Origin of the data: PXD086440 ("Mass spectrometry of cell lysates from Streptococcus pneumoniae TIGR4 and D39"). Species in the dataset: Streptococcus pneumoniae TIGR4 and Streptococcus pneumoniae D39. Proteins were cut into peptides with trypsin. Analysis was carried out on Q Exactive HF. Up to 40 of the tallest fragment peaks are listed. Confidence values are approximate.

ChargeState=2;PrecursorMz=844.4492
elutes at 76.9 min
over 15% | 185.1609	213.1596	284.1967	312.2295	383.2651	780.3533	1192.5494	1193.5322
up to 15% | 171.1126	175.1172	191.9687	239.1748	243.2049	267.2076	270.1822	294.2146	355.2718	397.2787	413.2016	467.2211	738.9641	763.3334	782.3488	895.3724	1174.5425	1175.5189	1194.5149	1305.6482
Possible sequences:
1. VIVAIPSLDPSEYER (prob. 99%)
Molecular formula: C76H122N18O25 | Matched intensity: 79% | Cleavages seen: 8 of 14 | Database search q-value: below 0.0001 | Protein: Capsular polysaccharide biosynthesis protein (capD, A0A0H2ZRZ4) | Neutral mass: 1686.884 Da
Assigned peaks:
mz,ion
171.1126,int. VA
175.1172,y1
213.1596,b2
284.1967,int. IVA
294.2146,b3-18
312.2295,b3
355.2718,a4
383.2651,b4
397.2787,int. IVAI
413.2016,int. PSLD
467.2211,y3
763.3334,y6-17
780.3533,y6
895.3724,y7
1174.5425,y10-18
1175.5189,y10-17
1192.5494,y10
1305.6482,y11